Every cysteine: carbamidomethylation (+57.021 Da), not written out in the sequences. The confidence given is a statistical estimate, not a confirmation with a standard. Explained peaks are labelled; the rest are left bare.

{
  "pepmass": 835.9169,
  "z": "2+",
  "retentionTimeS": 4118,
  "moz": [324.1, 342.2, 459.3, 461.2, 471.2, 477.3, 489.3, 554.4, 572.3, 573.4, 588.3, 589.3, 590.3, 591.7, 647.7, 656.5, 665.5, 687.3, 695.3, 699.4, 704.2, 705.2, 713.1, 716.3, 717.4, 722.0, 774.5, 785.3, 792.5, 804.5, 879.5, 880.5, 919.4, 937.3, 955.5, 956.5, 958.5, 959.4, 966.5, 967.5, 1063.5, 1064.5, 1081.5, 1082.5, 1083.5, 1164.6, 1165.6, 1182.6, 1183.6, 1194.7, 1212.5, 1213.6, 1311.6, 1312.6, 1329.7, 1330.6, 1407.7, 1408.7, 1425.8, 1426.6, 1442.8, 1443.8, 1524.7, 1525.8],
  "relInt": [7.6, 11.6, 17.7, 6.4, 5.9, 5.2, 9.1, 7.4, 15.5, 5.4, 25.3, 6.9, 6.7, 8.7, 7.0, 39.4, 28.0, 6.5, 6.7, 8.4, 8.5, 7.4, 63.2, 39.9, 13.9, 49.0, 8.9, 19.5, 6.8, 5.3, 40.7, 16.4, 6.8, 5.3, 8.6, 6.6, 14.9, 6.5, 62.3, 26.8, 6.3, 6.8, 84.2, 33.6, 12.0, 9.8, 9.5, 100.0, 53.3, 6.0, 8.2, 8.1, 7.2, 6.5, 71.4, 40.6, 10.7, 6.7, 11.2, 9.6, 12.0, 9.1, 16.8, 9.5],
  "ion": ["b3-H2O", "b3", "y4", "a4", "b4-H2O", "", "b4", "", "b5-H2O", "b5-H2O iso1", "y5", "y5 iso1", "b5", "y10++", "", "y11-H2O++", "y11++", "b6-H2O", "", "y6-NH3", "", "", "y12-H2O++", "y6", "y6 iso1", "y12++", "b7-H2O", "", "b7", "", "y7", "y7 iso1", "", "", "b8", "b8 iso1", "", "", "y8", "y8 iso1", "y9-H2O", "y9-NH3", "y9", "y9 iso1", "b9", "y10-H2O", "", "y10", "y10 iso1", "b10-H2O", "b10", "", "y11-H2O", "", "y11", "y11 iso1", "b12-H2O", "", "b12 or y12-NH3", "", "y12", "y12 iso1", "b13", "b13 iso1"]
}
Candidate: EVIFTDSYQENVVK (99%)
Modified residues: none
Molecular formula: C75H115N17O26
Intensity explained: 88%
Bonds covered: 10 of 13
Protein match: Cof-type HAD-IIB family hydrolase (mhp483, Q600H2)
Protein's organism: Mesomycoplasma hyopneumoniae
Observed mass: 1669.819 Da

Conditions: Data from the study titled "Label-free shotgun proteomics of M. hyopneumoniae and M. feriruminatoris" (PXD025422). The study covers Mesomycoplasma hyopneumoniae 232 and Mycoplasma feriruminatoris. The sample: strain: 232; material: cells; medium: Hayflick medium without glucose with 0.5% sodium pyruvate; time: 48 h growth. The protease here was trypsin. Instrument used: LTQ Orbitrap Velos. Fragmentation used: CID. The fragment scans are low resolution (about ±0.5 m/z).